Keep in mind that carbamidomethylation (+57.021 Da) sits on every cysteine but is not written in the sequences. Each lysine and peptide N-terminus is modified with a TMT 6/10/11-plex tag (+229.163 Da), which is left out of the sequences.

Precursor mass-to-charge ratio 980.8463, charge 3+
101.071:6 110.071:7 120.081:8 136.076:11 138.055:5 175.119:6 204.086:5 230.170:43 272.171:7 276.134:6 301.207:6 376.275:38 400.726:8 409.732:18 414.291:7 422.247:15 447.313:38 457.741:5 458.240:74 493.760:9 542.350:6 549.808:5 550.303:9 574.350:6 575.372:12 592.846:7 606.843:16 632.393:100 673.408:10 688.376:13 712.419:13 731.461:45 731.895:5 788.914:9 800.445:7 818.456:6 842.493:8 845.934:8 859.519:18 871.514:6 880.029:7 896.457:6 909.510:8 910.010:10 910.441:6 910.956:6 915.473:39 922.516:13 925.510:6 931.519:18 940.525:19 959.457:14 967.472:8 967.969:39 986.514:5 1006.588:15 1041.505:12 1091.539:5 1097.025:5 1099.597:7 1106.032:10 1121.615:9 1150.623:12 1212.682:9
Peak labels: 376.275 -> y1, 447.313 -> y2, 575.372 -> y3, 632.393 -> y4, 731.461 -> y5, 859.519 -> y6, 1006.588 -> y7, 1121.615 -> y8, 574.350 -> b3, 800.445 -> b5, 400.726 -> b5++, 549.808 -> b8++, 967.472 -> b15++, 842.493 -> y6-NH3, 101.071 -> Q immonium, 120.081 -> F immonium, 136.076 -> Y immonium, 230.170 -> whole tag, 967.969 -> b15++ M+1
Leading candidate: TSRPENAIIYSNNEDFQVGQAK picked at isotope +1 - 90%
Modifications: only the fixed ones
Elemental formula: C122[13C]8H205N33[15N]2O42
Calculated mass: 2938.5190 Da
Backbone bonds with an ion: 11 of 21
Residues the ladder does not order: T1-R3, P4-E5, N6-I8, I9-E14

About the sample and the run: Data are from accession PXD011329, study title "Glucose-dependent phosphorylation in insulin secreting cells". The sample was prepared from Rattus norvegicus. Recorded for this sample: strain: INS-1E; material: cell lysate; medium: Krebs-Ringer bicarbonate HEPES buffer; extract: TiO2 phosphopeptide-enriched; multiplexed conditions: high glucose 16.7 mM and low glucose 2.5 mM at 5, 30 and 60 min. For digestion, trypsin was used. The mass spectrometer was LTQ Orbitrap Elite.